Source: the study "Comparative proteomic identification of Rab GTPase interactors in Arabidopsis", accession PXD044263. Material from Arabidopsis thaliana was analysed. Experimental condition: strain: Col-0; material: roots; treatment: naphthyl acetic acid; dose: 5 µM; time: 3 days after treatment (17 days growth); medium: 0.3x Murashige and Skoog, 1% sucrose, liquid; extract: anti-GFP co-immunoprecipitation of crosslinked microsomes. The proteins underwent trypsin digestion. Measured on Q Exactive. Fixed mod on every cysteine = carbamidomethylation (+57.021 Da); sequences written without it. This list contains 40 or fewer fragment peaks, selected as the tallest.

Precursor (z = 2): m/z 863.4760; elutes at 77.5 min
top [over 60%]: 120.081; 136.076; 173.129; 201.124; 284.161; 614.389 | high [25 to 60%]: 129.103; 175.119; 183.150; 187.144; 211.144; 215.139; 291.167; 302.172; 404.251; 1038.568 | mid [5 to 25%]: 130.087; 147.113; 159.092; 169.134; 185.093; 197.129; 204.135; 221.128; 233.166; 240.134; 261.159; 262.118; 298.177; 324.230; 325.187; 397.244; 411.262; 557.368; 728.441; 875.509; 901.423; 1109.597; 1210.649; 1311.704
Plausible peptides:
- SITLTTAYFNPLLSGK (confidence 0.99)
Mods: none
Calculated monoisotopic mass: 1724.9349 Da
Mass error: +1.5 ppm
Matched intensity: 85%
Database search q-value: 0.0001
Measured neutral mass: 1724.937 Da
What each peak is: 120.081 = F immonium, 129.103 = y1-H2O, 130.087 = y1-NH3, 136.076 = Y immonium, 147.113 = y1, 173.129 = a2, 183.150 = internal-PL-CO, 187.144 = internal-IT-CO, 197.129 = internal-IT-H2O, 201.124 = b2, 204.135 = y2, 211.144 = internal-PL, 215.139 = internal-IT, 262.118 = internal-FN, 284.161 = b3-H2O, 291.167 = y3, 302.172 = b3, 324.230 = internal-PLL, 325.187 = internal-NPL, 397.244 = b4-H2O, 404.251 = y4, 411.262 = internal-PLLS, 614.389 = y6, 875.509 = y8, 1038.568 = y9, 1109.597 = y10, 1210.649 = y11, 1311.704 = y12